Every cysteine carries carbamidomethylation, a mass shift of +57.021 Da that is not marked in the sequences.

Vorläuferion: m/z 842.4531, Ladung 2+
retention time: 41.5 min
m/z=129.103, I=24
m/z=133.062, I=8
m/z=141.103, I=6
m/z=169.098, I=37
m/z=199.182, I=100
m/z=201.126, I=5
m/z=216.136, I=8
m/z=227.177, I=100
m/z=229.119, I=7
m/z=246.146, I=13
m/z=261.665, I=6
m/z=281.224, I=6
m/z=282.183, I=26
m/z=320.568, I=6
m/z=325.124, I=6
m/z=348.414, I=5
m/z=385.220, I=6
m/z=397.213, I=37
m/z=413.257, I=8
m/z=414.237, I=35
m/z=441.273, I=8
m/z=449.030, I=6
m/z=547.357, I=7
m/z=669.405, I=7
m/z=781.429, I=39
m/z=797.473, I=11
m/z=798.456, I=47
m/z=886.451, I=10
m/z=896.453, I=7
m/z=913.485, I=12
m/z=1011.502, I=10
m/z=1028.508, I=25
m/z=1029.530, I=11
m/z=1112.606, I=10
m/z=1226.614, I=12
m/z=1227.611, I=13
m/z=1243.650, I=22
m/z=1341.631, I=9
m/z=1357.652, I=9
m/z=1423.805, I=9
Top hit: LLVDSKDDERVPALN [99%]
Mods: none; Molecular formula: C72H122N20O26; Monoisotopic mass: 1682.8839 Da; Mass error: +4.6 ppm; Matched intensity: 78%; Backbone bonds with an ion: 9 of 14; Protein's organism: Homo sapiens; Precursor neutral mass: 1682.892 Da; Residues whose order the peaks leave open: V3-D4, S5-K6, R10-V11, P12-A13
Fragment assignments: 133.062 y1, 141.103 int(PA-CO), 169.098 int(PA), 199.182 a2, 216.136 int(SK), 227.177 b2, 229.119 y2-NH3, 246.146 y2, 282.183 int(PAL), 385.220 int(ERV), 397.213 y4-NH3, 414.237 y4, 441.273 b4, 669.405 y6, 781.429 y7-NH3, 798.456 y7, 886.451 b8, 896.453 y8-NH3, 913.485 y8, 1028.508 y9, 1226.614 y11-NH3, 1227.611 y11-NH3 iso1, 1341.631 y12-NH3

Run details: Sample from Homo sapiens. Precursor fragmentation: HCD.